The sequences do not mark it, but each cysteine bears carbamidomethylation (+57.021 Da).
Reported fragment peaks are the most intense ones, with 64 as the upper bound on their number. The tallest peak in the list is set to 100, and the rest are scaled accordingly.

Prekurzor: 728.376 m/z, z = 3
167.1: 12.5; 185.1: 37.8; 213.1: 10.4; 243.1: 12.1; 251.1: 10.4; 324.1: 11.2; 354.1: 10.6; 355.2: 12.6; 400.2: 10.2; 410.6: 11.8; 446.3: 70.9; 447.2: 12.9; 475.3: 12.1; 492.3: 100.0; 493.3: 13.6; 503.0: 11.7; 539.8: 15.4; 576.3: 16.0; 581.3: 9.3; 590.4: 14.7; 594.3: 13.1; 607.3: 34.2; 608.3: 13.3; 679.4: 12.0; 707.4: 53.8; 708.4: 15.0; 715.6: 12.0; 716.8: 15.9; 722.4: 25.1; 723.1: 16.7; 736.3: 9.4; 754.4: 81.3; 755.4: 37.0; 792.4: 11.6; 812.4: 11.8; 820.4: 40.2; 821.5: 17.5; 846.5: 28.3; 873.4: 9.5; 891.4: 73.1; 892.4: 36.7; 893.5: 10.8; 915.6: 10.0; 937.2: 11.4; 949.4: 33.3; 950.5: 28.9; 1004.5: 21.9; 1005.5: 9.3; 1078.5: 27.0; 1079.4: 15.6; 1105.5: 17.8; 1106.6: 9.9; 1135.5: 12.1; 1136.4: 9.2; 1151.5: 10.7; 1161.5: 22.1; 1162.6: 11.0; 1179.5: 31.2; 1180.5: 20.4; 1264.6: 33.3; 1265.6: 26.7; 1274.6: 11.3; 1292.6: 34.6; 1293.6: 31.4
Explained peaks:
y1 +R[Label:13C(6)15N(4)]: 185.1
y3 +AV: 355.2
y4 +H: 492.3
y5 +D: 607.3
y6 +F: 754.4
y7 +H: 891.4
y7²⁺: 446.3
y8 +L: 1004.5
y8²⁺: 503.0
y9 +T: 1105.5
b5: 594.3
b6 +L: 707.4
b6²⁺: 354.1
b7 +L: 820.4
b8 +E: 949.4
b9 +E: 1078.5
b9²⁺: 539.8
b10 +T: 1179.5
b10²⁺: 590.4
b11 +L: 1292.6
b12²⁺ +H: 715.6
b14²⁺ +FD: 846.5
y1-H2O: 167.1
y6-H2O: 736.3
y7-H2O: 873.4
b5-H2O: 576.3
b10-H2O: 1161.5
b10-H2O²⁺: 581.3
a7: 792.4
b8²⁺ or y4-NH3: 475.3
prec-H2O³⁺: 722.4
y4 13C: 493.3
y5 13C: 608.3
b6 13C: 708.4
y6 13C: 755.4
b7 13C: 821.5
y7 13C: 892.4
y8 13C: 1005.5
b9 13C: 1079.4
y9 13C: 1106.6
b10-H2O 13C: 1162.6
b10 13C: 1180.5
b11 13C: 1293.6
Peptide matches:
1. R[Label:13C(6)15N(4)]PENSLLEETLHFDHAVR[Label:13C(6)15N(4)] | very high, 99%
Modifications: a heavy SILAC label on R1 and a heavy SILAC label on R18 | Monoisotopic mass: 2182.1034 Da | Explained intensity: 79% | Cleavages seen: 12 of 17 | Protein match: U3 small nucleolar ribonucleoprotein protein MPP10 (MPHOSPH10, O00566) | Species: Homo sapiens | Neutral mass: 2182.106 Da | Order taken from the database: R1-S5, A16-V17

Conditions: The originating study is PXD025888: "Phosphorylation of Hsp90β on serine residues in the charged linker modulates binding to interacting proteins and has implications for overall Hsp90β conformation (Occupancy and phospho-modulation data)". Taxon: Homo sapiens. Mass spectrometer used: Orbitrap Fusion. MS2 resolution: low (0.5 m/z tolerance).